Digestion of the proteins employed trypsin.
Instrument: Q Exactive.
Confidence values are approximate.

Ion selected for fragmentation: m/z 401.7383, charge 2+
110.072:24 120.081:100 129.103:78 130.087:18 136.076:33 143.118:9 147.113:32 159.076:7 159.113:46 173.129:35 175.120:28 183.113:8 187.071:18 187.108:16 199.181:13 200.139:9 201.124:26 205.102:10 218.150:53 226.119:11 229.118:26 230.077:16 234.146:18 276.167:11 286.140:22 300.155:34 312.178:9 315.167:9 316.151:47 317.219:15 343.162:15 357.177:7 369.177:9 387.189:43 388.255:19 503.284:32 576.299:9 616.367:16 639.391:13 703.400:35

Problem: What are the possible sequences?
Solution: VSIDAVAK, high, 99%

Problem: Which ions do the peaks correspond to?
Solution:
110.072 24 n/a
120.081 100 n/a
129.103 78 y1-H2O
130.087 18 y1-NH3
136.076 33 n/a
143.118 9 n/a
147.113 32 y1
159.076 7 n/a
159.113 46 a2
173.129 35 n/a
175.120 28 n/a
183.113 8 n/a
187.071 18 n/a
187.108 16 b2
199.181 13 n/a
200.139 9 y2-H2O
201.124 26 y2-NH3
205.102 10 n/a
218.150 53 y2
226.119 11 n/a
229.118 26 n/a
230.077 16 n/a
234.146 18 n/a
276.167 11 n/a
286.140 22 int. DAV
300.155 34 int. IDA
312.178 9 n/a
315.167 9 n/a
316.151 47 int. SID
317.219 15 y3
343.162 15 n/a
357.177 7 int. DAVA
369.177 9 n/a
387.189 43 int. SIDA
388.255 19 y4
503.284 32 y5
576.299 9 n/a
616.367 16 y6
639.391 13 n/a
703.400 35 y7

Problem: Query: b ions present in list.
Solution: b2.

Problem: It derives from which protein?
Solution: Uncharacterized protein (HMPREF9195_00219, A0AA87NRF9, Treponema medium), residues 635 to 642.